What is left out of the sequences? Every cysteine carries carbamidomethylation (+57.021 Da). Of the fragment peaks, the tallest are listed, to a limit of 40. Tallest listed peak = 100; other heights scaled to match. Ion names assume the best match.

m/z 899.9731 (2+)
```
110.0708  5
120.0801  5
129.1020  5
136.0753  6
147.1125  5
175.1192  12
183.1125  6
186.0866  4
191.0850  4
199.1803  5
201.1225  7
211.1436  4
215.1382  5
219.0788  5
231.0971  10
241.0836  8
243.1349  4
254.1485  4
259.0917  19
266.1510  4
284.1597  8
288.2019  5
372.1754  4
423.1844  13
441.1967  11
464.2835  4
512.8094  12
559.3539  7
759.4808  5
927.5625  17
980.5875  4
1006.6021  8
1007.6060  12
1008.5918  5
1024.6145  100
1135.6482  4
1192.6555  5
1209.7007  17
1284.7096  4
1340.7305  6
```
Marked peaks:
175.1192 y1
183.1125 internal LS-18
186.0866 internal GQ
191.0850 internal SM-28
201.1225 internal LS
215.1382 internal TL
219.0788 internal SM
231.0971 a2
241.0836 b2-18
243.1349 internal EL
259.0917 b2
266.1510 internal PPA
288.2019 y2
372.1754 b3
441.1967 b4-18
464.2835 y9(2+)
512.8094 y10(2+)
559.3539 y5
927.5625 y9
1006.6021 y10-18
1024.6145 y10
1135.6482 y11-17
1192.6555 y12-17
1209.7007 y12
1340.7305 y13
Assignment: EELSMGQPPASLGTLLR
Confidence: 99%
Modifications: none
Elemental formula: C77H131N21O26S
Precursor mass error: +1.2 ppm
Observed mass: 1797.932 Da

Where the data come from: The spectra were recorded with HCD fragmentation. No biological sample was used; the peptides were synthesised.